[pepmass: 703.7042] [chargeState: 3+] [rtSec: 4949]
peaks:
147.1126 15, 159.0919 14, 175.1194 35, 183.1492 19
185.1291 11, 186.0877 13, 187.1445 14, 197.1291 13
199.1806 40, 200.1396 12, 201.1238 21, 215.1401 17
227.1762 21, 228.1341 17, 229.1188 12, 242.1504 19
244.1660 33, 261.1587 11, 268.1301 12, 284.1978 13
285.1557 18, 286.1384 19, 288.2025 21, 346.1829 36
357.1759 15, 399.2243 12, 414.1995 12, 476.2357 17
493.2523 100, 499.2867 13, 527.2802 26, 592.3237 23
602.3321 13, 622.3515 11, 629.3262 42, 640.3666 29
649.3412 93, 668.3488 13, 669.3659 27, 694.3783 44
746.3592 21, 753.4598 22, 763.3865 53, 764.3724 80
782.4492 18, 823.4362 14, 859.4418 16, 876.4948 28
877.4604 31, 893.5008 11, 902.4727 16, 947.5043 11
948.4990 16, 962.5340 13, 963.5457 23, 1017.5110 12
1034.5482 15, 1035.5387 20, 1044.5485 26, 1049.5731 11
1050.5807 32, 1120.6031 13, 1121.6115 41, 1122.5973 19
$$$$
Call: AGIDGLLIGTYSALNGVFGNR as its M+1 isotope [highly likely, 90%]
Molecular formula: C94H150N26O29
Monoisotopic mass: 2107.1062 Da
Intensity explained: 42%
Observed mass: 2108.091 Da (M+1 peak)
Residues the ladder does not order: A1-I3, G9-Y11, A13-L14, G19-N20
Ions assigned:
m/z 175.1194: y1
m/z 242.1504: b3
m/z 284.1978: int GLL
m/z 285.1557: int LNG
m/z 286.1384: int GID
m/z 346.1829: y3
m/z 357.1759: b4
m/z 399.2243: int IDGL
m/z 414.1995: b5
m/z 493.2523: y4
m/z 499.2867: a6
m/z 527.2802: b6
m/z 592.3237: y5
m/z 622.3515: b7-H2O
m/z 640.3666: b7
m/z 649.3412: y6
m/z 746.3592: y7-NH3
m/z 753.4598: b8
m/z 763.3865: y7
m/z 859.4418: y8-NH3
m/z 893.5008: b10-H2O
m/z 947.5043: y9
m/z 1017.5110: y10-NH3
m/z 1034.5482: y10

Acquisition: Organism(s): Maribacter sp. MAR_2009_72. Conditions of this sample: strain: MAR_2009_72 (DSM 29384); material: cells; medium: HaHa_100V with 0.3 g/L casamino acids; treatment: galactose; dose: 2 g/L; time: harvest at OD600 0.25. Proteolysis: trypsin. Peptides were fragmented with HCD and the spectra were recorded on Q Exactive HF.